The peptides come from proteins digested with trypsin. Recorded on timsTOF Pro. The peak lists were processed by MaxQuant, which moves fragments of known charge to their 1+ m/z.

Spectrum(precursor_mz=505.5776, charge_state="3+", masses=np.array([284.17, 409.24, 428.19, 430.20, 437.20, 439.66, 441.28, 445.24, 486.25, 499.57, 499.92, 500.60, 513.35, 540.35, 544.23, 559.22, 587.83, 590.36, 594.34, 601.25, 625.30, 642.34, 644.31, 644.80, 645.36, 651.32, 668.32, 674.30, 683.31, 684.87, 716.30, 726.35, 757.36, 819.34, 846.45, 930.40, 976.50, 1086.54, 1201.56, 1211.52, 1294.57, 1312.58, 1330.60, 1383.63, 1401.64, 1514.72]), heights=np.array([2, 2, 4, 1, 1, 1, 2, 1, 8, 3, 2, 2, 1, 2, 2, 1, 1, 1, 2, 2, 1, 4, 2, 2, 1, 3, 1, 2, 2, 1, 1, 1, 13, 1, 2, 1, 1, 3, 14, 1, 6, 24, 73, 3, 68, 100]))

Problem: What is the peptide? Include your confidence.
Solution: LAEDDK[hydroxyisobutyryl]DGVMAHK (90%)

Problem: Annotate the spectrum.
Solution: 1514.72 p; 1330.60 y11; 1401.64 y12; 1312.58 y11-H2O; 1201.56 y10; 757.36 y7; 486.25 y4; 642.34 y6; 428.19 b7-H2O 2+; 1086.54 y9; 499.57 p-H2O 3+; 1383.63 y12-H2O; 284.17 y2; 544.23 b5; 625.30 y6-NH3; 930.40 b8; 437.20 b7 2+

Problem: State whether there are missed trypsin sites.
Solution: No missed sites.

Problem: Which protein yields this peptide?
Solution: Ubiquitin carboxyl-terminal hydrolase 9X (Usp9x, P70398), residues 494 to 506 (not unique: other genes encoding it, 1).

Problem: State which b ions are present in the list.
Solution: b5, b7 and b8.

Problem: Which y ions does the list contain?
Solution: y2, y4, y6, y7, y9, y10, y11 and y12.